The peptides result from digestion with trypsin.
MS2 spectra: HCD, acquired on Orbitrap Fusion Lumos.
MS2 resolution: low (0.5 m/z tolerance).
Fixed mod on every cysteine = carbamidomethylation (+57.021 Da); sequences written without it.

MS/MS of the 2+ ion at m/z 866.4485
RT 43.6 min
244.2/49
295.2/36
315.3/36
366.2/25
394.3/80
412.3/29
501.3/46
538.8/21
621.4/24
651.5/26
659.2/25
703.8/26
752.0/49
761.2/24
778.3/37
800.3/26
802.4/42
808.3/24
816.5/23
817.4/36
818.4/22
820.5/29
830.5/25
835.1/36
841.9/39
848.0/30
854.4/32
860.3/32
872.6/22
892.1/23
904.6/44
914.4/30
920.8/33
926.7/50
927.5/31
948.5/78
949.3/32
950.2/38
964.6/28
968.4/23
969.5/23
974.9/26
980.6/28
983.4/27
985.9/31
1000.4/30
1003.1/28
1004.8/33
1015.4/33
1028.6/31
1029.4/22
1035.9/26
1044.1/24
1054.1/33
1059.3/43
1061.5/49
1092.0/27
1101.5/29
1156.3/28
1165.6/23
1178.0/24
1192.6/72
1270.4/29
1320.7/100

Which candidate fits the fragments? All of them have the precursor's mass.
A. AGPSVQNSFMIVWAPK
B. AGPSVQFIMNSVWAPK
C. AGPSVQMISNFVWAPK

Chosen: C (AGPSVQMISNFVWAPK).

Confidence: 99%
Ions assigned:
m/z 244.2: y2
m/z 295.2: b4-H2O
m/z 315.3: y3
m/z 412.3: b5
m/z 501.3: y4
m/z 802.4: y14(2+)
m/z 948.5: y8
m/z 949.3: y8 iso1
m/z 968.4: b10-NH3
m/z 1061.5: y9
m/z 1192.6: y10
m/z 1320.7: y11